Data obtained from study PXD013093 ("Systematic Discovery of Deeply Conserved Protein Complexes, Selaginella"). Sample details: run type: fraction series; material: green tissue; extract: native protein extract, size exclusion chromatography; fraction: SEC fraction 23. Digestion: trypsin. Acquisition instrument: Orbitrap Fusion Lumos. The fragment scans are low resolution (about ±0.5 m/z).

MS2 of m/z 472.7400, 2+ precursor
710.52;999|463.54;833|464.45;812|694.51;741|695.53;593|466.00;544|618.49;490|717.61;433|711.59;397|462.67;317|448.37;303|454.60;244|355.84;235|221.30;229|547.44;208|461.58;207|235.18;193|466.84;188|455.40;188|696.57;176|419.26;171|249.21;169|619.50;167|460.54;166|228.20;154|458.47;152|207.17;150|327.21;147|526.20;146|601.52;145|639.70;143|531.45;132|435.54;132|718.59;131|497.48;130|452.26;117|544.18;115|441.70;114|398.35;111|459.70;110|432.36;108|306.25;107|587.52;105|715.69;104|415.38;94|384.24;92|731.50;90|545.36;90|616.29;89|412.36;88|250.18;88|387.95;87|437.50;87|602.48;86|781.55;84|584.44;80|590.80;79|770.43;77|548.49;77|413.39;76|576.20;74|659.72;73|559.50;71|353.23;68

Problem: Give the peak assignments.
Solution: y2 at 306.25 | y3 at 419.26 | y4 at 547.44 | y5 at 710.52 | y6 at 781.55 | b2 at 235.18 | b3 at 398.35 | b4 at 526.20 | b6 at 770.43 | a2 at 207.17 | prec-H2O²⁺ at 463.54 | y4 isotope at 548.49 | y5 isotope at 711.59

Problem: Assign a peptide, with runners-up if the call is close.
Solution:
- YAYQIMR (very likely)